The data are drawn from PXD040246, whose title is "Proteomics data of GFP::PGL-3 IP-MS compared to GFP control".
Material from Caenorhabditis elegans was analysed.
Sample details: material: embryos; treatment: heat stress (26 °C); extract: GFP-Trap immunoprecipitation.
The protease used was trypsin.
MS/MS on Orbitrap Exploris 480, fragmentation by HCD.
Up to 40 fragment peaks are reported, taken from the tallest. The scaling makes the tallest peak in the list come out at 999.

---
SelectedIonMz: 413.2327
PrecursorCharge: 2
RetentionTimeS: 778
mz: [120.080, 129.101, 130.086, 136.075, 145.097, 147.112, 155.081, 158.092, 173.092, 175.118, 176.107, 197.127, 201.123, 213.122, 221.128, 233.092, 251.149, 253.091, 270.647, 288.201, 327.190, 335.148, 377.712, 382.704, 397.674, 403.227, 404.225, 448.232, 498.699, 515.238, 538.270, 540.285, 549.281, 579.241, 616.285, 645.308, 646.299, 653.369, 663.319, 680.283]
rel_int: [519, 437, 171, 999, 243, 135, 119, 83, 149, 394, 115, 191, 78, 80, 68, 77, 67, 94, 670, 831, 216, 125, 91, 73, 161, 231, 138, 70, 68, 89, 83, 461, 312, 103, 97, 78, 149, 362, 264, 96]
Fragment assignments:
175.118 y1 +R
288.201 y2 +I
403.227 y3 +D
540.285 y4 +H
270.647 y4++
653.369 y5 +L
327.190 y5++
377.712 y6++ +T
173.092 b2 +AT
158.092 y1-NH3
155.081 b2-H2O
145.097 a2
404.225 prec-H2O++
251.149 internal LH
253.091 internal HD
Proposed peptides:
1) ATLHDIR (firm)
Modified residues: none
Molecular formula: C35H60N12O11
Theoretical neutral mass: 824.4505 Da
Mass error: +0.5 ppm
Intensity explained: 47%
Bond coverage: 6 of 6
Source protein: Suppressor of Constitutive Dauer formation (scd-1, A0A4V0IN69)
Protein's organism: Caenorhabditis elegans
Stretches of unproven order: none